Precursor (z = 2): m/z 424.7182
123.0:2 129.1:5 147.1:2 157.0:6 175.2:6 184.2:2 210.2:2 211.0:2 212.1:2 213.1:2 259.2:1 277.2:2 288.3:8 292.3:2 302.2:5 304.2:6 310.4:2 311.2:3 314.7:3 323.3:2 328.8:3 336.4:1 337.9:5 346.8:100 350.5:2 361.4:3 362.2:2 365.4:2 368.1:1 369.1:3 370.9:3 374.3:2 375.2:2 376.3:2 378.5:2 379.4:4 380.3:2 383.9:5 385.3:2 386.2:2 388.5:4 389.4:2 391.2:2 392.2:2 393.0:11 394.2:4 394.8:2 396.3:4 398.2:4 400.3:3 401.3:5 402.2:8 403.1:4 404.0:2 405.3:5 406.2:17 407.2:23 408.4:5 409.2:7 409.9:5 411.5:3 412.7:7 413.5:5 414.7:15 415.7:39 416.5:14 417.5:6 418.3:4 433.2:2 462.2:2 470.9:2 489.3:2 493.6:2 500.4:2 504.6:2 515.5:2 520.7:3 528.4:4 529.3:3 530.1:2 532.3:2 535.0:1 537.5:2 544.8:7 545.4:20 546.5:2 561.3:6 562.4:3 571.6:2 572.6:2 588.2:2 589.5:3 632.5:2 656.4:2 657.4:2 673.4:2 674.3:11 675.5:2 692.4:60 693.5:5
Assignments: 175.2 = y1+; 288.3 = y2+; 545.4 = y4+; 692.4 = y5+; 346.8 = y5++; 304.2 = b3+; 561.3 = b5+; 674.3 = b6+; 129.1 = a2+; 415.7 = prec-H2O++; 546.5 = y4+ isotope; 675.5 = b6+ isotope; 693.5 = y5+ isotope
ID: GVM[+15.9949]EQLR (confident, 99%)
Mods: oxidation on M3; Chemical formula: C34H61N11O12S; Mass error: -0.4 ppm; Bonds covered: 4 of 6; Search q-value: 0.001; From protein: Xanthine dehydrogenase/oxidase (Xdh, Q00519); Observed mass: 847.422 Da; Residues the ladder does not order: G1-V2, E4-Q5

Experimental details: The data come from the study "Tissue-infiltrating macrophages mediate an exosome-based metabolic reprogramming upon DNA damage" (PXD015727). The material is from Mus musculus. Experimental condition: run type: fraction series; material: bone marrow-derived macrophage conditioned medium; medium: serum-free medium; time: 24 hours culture; extract: SDS-PAGE gel slices, in-gel trypsin digest. The digestion used trypsin. The peptides were measured on LTQ Orbitrap. Fragment masses are of low resolution, good to about 0.5 m/z.